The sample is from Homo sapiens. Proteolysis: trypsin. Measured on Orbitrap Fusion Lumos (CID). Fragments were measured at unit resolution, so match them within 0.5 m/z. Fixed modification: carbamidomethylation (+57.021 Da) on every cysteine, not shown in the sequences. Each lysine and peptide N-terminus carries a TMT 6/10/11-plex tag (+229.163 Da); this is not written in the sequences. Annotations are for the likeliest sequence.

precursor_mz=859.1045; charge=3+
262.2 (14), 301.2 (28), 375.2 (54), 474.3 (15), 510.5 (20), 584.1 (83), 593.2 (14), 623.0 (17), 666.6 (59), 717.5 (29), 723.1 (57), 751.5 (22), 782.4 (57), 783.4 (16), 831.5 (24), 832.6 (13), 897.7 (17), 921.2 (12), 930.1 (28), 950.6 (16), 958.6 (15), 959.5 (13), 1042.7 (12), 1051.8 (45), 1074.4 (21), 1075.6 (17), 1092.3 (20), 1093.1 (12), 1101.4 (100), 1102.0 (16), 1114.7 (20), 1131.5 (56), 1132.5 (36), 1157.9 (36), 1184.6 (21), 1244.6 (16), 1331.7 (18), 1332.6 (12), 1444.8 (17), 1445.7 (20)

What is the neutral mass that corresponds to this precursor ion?
By the relation M = (m/z − 1.00728) × 3, M is 2574.292 Da.

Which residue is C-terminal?
Arginine, i.e. R.

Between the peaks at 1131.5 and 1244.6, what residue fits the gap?
Gap: 113.1 | Match: leucine or isoleucine (L/I) | Residue mass: 113.1

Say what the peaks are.
262.2 y2+, 301.2 b1+, 375.2 y3+, 474.3 y4+, 584.1 b4+, 623.0 y12++, 666.6 b11++, 717.5 y7+, 723.1 b12++, 751.5 b13++, 782.4 b6+, 783.4 b6+ 13C, 831.5 y8+, 832.6 y8+ 13C, 897.7 y17++, 921.2 b16-H2O++, 930.1 b16++, 950.6 b8+, 958.6 b17++, 1042.7 b19-H2O++, 1051.8 b19++, 1074.4 y10+, 1075.6 y10+ 13C, 1092.3 b20-H2O++, 1101.4 b20++, 1131.5 y11+, 1132.5 y11+ 13C, 1157.9 b21++, 1184.6 b10+, 1244.6 y12+, 1331.7 b11+, 1332.6 b11+ 13C, 1444.8 b12+

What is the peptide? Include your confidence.
APGEPTPASFFIGDQNGDAVLSR (high, 99%)

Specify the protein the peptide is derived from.
Centrosomal protein of 170 kDa protein B (CEP170B, Q9Y4F5), residues 788 to 810.

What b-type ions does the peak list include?
b1, b4, b6, b8, b10, b11, b12, b13, b16, b17, b19, b20 and b21.

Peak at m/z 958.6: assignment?
Assignment for m/z 958.6: b17++, i.e. the first 17 residues (APGEPTPASFFIGDQNG), charge 2+.